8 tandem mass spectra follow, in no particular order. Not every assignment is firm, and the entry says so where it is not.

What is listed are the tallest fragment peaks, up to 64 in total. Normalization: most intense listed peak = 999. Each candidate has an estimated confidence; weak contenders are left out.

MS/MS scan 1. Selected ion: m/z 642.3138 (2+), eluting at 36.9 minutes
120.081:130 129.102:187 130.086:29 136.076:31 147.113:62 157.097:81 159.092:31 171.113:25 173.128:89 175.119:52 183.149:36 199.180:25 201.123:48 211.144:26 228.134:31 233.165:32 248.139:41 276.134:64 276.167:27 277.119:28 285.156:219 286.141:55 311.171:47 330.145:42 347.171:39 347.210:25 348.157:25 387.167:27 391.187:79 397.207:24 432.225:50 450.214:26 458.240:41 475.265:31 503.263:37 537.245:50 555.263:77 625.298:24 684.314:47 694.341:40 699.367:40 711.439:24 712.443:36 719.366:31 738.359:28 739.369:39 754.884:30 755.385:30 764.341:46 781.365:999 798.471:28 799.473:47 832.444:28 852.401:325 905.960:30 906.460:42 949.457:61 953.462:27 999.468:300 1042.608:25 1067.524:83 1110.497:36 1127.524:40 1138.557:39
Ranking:
1. GVQFAPFSTC(pam)R - more likely than not, 75%
2. other - less likely, 25%
Fragment annotation:
175.119 y1
450.214 y3
537.245 y4
684.314 y5
781.365 y6
391.187 y6^2
852.401 y7
999.468 y8
1127.524 y9
157.097 b2
285.156 b3
432.225 b4
503.263 b5
764.341 y6-17
1110.497 y9-17
555.263 y9-18^2
129.102 a2
475.265 a5
228.134 int VQ
248.139 int QF-28
276.134 int QF
347.171 int QFA
120.081 immonium F

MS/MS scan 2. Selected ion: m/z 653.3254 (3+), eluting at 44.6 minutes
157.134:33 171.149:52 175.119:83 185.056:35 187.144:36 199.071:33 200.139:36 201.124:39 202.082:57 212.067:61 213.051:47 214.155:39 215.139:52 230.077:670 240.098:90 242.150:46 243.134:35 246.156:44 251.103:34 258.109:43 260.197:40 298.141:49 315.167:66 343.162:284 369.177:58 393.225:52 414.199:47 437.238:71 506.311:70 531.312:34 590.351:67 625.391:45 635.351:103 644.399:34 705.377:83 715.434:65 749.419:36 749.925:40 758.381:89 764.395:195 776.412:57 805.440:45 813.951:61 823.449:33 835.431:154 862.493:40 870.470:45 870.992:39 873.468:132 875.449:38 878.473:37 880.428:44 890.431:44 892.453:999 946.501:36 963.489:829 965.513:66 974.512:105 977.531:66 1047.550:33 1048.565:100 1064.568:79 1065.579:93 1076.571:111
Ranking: no reliable match

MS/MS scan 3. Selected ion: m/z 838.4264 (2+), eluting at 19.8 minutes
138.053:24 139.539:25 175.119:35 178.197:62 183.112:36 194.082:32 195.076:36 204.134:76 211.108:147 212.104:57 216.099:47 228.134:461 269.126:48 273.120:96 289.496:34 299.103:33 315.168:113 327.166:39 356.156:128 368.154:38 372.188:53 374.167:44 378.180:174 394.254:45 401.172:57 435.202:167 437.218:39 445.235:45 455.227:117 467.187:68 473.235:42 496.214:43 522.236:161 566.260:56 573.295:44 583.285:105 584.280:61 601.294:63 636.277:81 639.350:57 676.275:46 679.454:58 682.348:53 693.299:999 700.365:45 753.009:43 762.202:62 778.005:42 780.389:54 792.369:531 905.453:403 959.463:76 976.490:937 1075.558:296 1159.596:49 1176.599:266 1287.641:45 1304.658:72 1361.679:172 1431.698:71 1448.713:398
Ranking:
1. VQSGQTVALVGNSGC(pam)GK - highly likely, 90%
Mods: propionamide on C15
Monoisotopic mass: 1674.8359 Da
Mass error: +1.4 ppm
Cleavages seen: 14 of 16
Source protein: ATP-dependent translocase ABCB1 (ABCB1, P08183)
Fragment annotation:
204.134 y2
378.180 y3
435.202 y4
522.236 y5
636.277 y6
693.299 y7
792.369 y8
905.453 y9
976.490 y10
1075.558 y11
1176.599 y12
1304.658 y13
1361.679 y14
1448.713 y15
228.134 b2
315.168 b3
372.188 b4
601.294 b6
700.365 b7
676.275 y7-17
959.463 y10-17
1287.641 y13-17
1431.698 y15-17
211.108 b2-17
583.285 b6-18
682.348 b7-18
216.099 int QS
273.120 int QSG
374.167 int SGQT

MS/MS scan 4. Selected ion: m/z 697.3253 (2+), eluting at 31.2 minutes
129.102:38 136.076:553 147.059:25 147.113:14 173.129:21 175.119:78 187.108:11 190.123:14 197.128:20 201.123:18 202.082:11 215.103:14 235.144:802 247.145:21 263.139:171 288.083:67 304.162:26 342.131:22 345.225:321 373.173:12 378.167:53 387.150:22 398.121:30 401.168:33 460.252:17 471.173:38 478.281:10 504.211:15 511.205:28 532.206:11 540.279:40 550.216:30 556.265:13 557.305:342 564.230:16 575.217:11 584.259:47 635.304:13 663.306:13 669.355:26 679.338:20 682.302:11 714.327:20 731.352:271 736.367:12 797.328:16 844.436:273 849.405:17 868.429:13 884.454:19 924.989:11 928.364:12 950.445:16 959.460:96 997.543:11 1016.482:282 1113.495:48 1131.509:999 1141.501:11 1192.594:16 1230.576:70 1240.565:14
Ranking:
1. YVDGDLC(pam)PDGIR - highly likely, 90%
Mods: propionamide on C7
Monoisotopic mass: 1392.6344 Da
Mass error: +1.2 ppm
Cleavages seen: 10 of 11
Source protein: Cation-independent mannose-6-phosphate receptor (IGF2R, P11717)
Fragment annotation:
175.119 y1
345.225 y3
460.252 y4
557.305 y5
731.352 y6
844.436 y7
959.460 y8
1016.482 y9
1131.509 y10
1230.576 y11
263.139 b2
378.167 b3
550.216 b5
663.306 b6
540.279 y5-17
714.327 y6-17
1113.495 y10-18
532.206 b5-18
235.144 a2
635.304 a6
187.108 int VD-28
215.103 int VD
288.083 int DGD
387.150 int VDGD
401.168 int DGDL
136.076 immonium Y

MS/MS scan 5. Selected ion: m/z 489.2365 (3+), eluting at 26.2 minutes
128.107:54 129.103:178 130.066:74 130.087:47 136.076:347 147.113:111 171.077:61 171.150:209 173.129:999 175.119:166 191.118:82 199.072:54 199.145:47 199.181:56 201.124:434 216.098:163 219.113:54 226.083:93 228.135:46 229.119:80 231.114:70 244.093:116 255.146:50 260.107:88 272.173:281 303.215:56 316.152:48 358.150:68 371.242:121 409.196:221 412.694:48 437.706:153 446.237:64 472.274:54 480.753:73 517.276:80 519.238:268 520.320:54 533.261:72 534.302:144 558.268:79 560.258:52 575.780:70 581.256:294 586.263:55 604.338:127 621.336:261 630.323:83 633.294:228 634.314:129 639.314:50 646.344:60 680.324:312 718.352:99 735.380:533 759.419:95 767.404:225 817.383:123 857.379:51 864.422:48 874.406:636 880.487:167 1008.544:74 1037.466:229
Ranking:
1. TVDIYGHVTC(pam)MR - more likely than not, 70%
2. other - less likely, 30%
Fragment annotation:
175.119 y1
581.256 y4
680.324 y5
817.383 y6
409.196 y6^2
874.406 y7
437.706 y7^2
1037.466 y8
519.238 y8^2
575.780 y9^2
633.294 y10^2
201.124 b2
316.152 b3
857.379 y7-17
173.129 a2
229.119 int DI
358.150 int YGH
136.076 immonium Y

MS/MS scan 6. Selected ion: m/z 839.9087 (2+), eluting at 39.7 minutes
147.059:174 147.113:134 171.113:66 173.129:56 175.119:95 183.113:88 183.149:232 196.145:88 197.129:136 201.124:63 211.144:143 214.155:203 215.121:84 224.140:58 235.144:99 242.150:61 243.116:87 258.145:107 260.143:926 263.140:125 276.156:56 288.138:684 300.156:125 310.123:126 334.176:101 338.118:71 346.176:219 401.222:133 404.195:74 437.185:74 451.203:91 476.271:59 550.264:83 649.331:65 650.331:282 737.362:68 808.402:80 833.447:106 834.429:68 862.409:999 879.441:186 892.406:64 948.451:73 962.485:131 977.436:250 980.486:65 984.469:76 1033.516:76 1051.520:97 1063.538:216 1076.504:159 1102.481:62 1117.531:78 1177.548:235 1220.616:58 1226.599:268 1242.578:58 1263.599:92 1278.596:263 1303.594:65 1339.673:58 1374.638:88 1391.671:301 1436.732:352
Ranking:
1. C(pam)ILTTVDPDTGVMSR - more likely than not, 70%
2. other - less likely, 30%
Fragment annotation:
175.119 y1
650.331 y6
862.409 y8
977.436 y9
1076.504 y10
1177.548 y11
1278.596 y12
1391.671 y13
288.138 b2
401.222 b3
147.059 a1
260.143 a2
173.129 int TV-28
183.113 int TV-18
201.124 int TV
258.145 int TGV

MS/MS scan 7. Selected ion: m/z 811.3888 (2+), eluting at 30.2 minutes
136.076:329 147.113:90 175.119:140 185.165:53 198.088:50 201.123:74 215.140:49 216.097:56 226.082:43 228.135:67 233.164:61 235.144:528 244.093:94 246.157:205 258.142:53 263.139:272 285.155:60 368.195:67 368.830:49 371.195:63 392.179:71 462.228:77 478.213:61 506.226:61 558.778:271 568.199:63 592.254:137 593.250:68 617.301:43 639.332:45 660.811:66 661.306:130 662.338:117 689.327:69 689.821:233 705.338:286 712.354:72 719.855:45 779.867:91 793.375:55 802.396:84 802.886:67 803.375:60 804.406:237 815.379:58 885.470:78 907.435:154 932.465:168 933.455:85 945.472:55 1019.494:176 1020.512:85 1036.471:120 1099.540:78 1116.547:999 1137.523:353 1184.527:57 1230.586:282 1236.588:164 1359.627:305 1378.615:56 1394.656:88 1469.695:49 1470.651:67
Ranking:
1. YVENPSQVLNC(cam)E(me)R - highly likely, 90%
Mods: carbamidomethylation on C11 and methylation on E12
Monoisotopic mass: 1620.7566 Da
Mass error: +4.0 ppm
Cleavages seen: 10 of 12
Source protein: Nuclear pore complex protein Nup155 (NUP155, O75694)
Fragment annotation:
175.119 y1
478.213 y3
592.254 y4
705.338 y5
804.406 y6
932.465 y7
1019.494 y8
1116.547 y9
558.778 y9^2
1230.586 y10
1359.627 y11
263.139 b2
392.179 b3
506.226 b4
235.144 a2
198.088 int SQ-18
216.097 int SQ
226.082 int EN-18
228.135 int QV
244.093 int EN
136.076 immonium Y

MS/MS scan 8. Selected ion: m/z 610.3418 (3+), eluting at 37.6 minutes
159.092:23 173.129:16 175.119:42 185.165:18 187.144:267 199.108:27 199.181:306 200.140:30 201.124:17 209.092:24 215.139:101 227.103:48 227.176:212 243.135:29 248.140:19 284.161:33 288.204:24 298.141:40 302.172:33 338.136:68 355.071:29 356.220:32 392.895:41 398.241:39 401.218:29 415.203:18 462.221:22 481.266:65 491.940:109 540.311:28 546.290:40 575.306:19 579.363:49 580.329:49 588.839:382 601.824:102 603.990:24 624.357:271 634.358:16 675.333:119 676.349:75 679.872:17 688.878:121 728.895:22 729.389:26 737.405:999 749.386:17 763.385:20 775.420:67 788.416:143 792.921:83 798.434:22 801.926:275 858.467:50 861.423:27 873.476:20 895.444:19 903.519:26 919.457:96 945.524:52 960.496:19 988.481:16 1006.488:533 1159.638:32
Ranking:
1. LLEPEAPGLC(cam)R(me)PPLPR - highly likely, 85%
2. other - less likely, 15%
Mods: carbamidomethylation on C10 and methylation on R11
Monoisotopic mass: 1828.0029 Da
Mass error: +0.4 ppm
Cleavages seen: 9 of 15
Source protein: Afadin (AFDN, P55196)
Fragment annotation:
175.119 y1
579.363 y5
540.311 y9^2
588.839 y10^2
624.357 y11^2
688.878 y12^2
737.405 y13^2
491.940 y13^3
801.926 y14^2
858.467 y15^2
227.176 b2
356.220 b3
1159.638 y10-17
580.329 y10-17^2
679.872 y12-18^2
728.895 y13-17^2
792.921 y14-18^2
199.181 a2
199.108 int EP-28
209.092 int EP-18
215.139 int LE-28
227.103 int EP
243.135 int LE
298.141 int PEA

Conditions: Species sampled: Homo sapiens. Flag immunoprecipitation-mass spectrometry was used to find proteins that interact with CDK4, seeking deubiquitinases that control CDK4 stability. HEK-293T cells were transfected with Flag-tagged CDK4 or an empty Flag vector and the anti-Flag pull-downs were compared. Proteins were digested with trypsin. Spectra were acquired by HCD fragmentation; the instrument was Orbitrap Fusion Lumos.